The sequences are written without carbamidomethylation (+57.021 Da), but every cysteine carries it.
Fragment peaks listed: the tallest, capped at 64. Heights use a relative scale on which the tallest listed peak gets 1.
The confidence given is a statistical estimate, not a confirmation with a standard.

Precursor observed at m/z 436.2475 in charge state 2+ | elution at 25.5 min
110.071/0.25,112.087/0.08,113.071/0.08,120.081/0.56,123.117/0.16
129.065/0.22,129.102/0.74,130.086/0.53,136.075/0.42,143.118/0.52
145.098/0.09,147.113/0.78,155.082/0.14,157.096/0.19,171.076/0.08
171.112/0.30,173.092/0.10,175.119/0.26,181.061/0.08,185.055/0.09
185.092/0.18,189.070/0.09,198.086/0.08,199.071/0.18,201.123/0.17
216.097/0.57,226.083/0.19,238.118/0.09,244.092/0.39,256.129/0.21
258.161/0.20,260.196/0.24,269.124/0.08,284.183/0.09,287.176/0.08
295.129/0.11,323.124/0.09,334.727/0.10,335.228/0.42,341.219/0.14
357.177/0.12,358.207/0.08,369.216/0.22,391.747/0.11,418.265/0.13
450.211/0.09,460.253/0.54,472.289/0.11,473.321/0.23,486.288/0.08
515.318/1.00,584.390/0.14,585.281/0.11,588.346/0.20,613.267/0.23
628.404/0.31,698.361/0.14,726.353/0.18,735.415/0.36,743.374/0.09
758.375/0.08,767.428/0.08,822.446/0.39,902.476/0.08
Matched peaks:
147.113,y1 +K
260.196,y2 +I
418.265,y4 +SA
515.318,y5 +P
258.161,y5^2
628.404,y6 +L
244.092,b2 +NE
357.177,b3 +L
129.102,y1-18
130.086,y1-17
201.123,y4-17^2
226.083,b2-18
216.097,a2
238.118,internal PSA-18
256.129,internal PSA
369.216,internal LPSA
Call: NELPSAIK [secure]
PTMs: none
Chemical formula: C38H66N10O13
Bonds covered: 5 of 7
Stretches of unproven order: N1-E2, S5-A6
Further peaks fit a co-eluting peptide: VATNPSFDGRLK, 3+, precursor 435.57. Ions: b2 171.112, y4 473.321, y5 588.346, y6 735.415, y7 822.446

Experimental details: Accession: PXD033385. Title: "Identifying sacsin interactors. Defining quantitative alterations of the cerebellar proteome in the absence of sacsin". Organisms in this study: Homo sapiens and Mus musculus. Conditions of this sample: strain: C57BL/6; material: cerebellum; genotype: wild type; extract: whole tissue lysate (8 M urea); method: Orbitrap Exploris 480. Protease for the digest: trypsin. Fragmented using HCD.